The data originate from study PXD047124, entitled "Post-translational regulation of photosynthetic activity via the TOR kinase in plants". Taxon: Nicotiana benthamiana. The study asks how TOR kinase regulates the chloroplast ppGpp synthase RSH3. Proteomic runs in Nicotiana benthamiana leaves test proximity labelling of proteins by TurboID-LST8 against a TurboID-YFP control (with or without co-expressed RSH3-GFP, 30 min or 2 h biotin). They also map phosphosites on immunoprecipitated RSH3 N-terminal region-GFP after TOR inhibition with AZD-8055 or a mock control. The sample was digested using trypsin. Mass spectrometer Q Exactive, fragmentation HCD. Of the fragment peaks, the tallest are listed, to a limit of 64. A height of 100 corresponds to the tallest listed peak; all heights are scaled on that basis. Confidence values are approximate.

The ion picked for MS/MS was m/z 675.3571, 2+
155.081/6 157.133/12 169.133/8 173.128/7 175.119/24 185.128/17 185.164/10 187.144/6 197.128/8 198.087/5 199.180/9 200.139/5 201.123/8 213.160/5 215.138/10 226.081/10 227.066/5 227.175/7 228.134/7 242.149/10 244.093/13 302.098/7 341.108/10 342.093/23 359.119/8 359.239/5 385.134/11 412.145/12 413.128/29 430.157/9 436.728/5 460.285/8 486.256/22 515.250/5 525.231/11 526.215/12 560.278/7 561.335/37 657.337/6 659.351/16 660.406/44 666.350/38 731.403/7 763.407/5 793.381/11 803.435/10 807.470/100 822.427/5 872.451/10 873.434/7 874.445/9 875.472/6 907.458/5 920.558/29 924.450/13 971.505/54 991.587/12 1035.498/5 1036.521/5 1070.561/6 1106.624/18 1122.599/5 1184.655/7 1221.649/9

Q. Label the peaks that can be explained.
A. 175.119 y1 +R | 359.239 y3 +AL | 460.285 y4 +T | 561.335 y5 +T | 660.406 y6 +V | 807.470 y7 +F | 920.558 y8 +L | 991.587 y9 +A | 1106.624 y10 +D | 1221.649 y11 +D | 244.093 b2 +QD | 359.119 b3 +D | 430.157 b4 +A | 226.081 b2-H2O | 227.066 b2-NH3 | 341.108 b3-H2O | 342.093 b3-NH3 | 412.145 b4-H2O | 413.128 b4-NH3 | 525.231 b5-H2O | 526.215 b5-NH3 | 666.350 prec-H2O++ | 157.133 internal AL-CO | 173.128 internal VT-CO | 185.128 internal AL | 201.123 internal VT | 302.098 internal DDA

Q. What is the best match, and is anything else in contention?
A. {"QDDALFVTTALR": "almost certain"}